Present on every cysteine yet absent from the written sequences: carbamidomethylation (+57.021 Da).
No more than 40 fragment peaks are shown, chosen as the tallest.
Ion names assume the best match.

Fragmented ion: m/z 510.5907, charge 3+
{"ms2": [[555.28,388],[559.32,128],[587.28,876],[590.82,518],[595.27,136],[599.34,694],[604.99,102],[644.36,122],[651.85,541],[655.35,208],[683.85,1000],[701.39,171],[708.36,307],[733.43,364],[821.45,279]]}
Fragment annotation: 590.82 = y11(2+); 595.27 = y5; 651.85 = y13-CH4SO(2+); 655.35 = y12(2+); 683.85 = y13(2+); 708.36 = y6; 821.45 = y7
Proposed peptide: YGESGSKLIDM(ox)SVK
Match probability: 0.90
Modified residues: oxidation on M11; Calculated monoisotopic mass: 1528.7443 Da; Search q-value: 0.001; Protein match: ATP synthase subunit delta, chloroplastic (ATPD, Q9SSS9); Position in protein: 202-215; Order taken from the database: S4-K7, D10-K14

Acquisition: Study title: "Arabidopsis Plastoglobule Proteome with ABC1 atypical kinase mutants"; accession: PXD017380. Species sampled: Arabidopsis thaliana. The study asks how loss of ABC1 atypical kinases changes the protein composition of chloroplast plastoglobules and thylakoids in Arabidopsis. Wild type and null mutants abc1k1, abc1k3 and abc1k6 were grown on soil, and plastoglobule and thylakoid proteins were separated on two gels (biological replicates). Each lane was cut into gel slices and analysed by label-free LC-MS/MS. The sample: strain: Col-0; time: 2.5 weeks growth; medium: soil, 16 hour photoperiod. Digestion: trypsin. Spectra were acquired on Q Exactive.